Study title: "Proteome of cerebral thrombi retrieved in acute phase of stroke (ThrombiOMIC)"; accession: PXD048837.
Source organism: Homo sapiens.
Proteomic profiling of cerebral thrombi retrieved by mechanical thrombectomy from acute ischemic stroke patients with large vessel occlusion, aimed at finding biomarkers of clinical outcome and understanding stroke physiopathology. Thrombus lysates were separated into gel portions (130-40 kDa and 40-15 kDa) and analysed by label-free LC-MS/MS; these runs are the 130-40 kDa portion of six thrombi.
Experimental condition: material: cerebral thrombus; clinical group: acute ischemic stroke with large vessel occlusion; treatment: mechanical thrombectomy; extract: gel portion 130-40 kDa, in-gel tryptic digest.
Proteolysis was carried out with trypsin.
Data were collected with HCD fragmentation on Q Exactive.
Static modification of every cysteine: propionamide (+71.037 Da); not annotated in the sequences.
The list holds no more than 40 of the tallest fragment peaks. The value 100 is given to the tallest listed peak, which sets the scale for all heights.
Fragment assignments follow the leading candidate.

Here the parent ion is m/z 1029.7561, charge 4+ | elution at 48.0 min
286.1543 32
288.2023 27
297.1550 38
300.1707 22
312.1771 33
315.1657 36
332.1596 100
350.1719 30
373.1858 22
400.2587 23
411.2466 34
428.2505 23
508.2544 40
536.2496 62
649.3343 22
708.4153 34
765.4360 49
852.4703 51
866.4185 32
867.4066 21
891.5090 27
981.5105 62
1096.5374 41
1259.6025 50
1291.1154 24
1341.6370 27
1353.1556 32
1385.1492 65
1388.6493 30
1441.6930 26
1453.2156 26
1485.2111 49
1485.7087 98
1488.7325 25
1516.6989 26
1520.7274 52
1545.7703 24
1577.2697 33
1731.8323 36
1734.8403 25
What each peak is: {"int. VW": 286.1543, "int. WI": 300.1707, "y2": 312.1771, "int. IGGS": 315.1657, "b3-H2O": 332.1596, "b3": 350.1719, "int. SVW": 373.1858, "y3": 411.2466, "a4": 508.2544, "b4": 536.2496, "b5": 649.3343, "y6": 708.4153, "y7": 765.4360, "y8": 852.4703, "y15^2": 866.4185, "y9": 981.5105, "y10": 1096.5374, "y11": 1259.6025, "y21^2": 1291.1154, "y22^2": 1341.6370, "y23-CH4SO^2": 1353.1556, "y23^2": 1385.1492, "y12": 1388.6493, "y24^2": 1441.6930, "y25-CH4SO^2": 1453.2156, "y25^2": 1485.2111, "y25^2+i": 1485.7087, "y26-CH4SO^2": 1488.7325, "y13": 1516.6989, "y26^2": 1520.7274, "y27^2": 1577.2697, "y15": 1731.8323}
Peptide matches: {"YSVWIGGSILASLSTFQQM[+15.9949]WISKQEYDESGPSIVHR": 0.99}
Monoisotopic mass: 4115.0099 Da
Explained intensity: 86%
Bond coverage: 21 of 35
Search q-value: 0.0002
Precursor neutral mass: 4114.995 Da
Order not shown by the fragments: Y1-V3, G6-I9, F16-I21, S22-K23, P31-I33, H35-R36